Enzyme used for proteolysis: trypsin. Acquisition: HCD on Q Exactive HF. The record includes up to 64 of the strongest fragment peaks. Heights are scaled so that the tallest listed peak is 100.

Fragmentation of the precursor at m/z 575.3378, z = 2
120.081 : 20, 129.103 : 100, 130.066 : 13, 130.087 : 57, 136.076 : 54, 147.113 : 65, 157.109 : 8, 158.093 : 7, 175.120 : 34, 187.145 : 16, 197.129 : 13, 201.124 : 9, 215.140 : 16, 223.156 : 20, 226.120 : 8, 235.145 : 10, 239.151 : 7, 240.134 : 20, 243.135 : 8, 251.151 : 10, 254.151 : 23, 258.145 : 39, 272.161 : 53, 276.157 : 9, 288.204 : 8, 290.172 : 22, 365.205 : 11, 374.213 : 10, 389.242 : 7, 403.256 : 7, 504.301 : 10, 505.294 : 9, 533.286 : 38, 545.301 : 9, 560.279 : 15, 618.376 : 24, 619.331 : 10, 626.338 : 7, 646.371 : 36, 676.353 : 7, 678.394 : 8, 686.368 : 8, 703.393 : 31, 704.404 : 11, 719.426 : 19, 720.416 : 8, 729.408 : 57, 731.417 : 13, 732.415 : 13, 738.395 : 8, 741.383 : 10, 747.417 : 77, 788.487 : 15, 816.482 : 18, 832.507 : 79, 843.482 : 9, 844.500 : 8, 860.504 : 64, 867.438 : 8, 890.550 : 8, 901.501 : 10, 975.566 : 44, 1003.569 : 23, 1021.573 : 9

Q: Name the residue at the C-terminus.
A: Lysine [K].

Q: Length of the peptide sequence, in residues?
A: 9 residues.

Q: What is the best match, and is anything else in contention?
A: RQTFITLE[Methyl]K
Confidence in the match: fairly high

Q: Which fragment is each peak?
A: 120.081 = Imm-F | 129.103 = y1-H2O | 130.087 = y1-NH3 | 147.113 = y1 | 187.145 = int. IT-CO | 197.129 = int. IT-H2O | 215.140 = int. IT | 272.161 = y2-H2O | 290.172 = y2 | 365.205 = b6-H2O++ | 374.213 = b6++ | 403.256 = y3 | 504.301 = y4 | 505.294 = a4 | 533.286 = b4 | 618.376 = a5 | 646.371 = b5 | 719.426 = a6 | 729.408 = b6-H2O | 747.417 = b6 | 832.507 = a7 | 843.482 = b7-NH3 | 860.504 = b7 | 975.566 = a8 | 1003.569 = b8

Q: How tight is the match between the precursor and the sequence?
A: Theory gives m/z 575.3350; the error is then +4.9 ppm.

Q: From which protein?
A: Telomere-associated protein RIF1 (RIF1, Q5UIP0), residues 1218 to 1226.

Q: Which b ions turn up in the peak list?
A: b4, b5, b6, b7 and b8.

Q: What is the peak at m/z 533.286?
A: At m/z 533.286 the ion is b4, which denotes the first 4 residues (RQTF), charge 1+.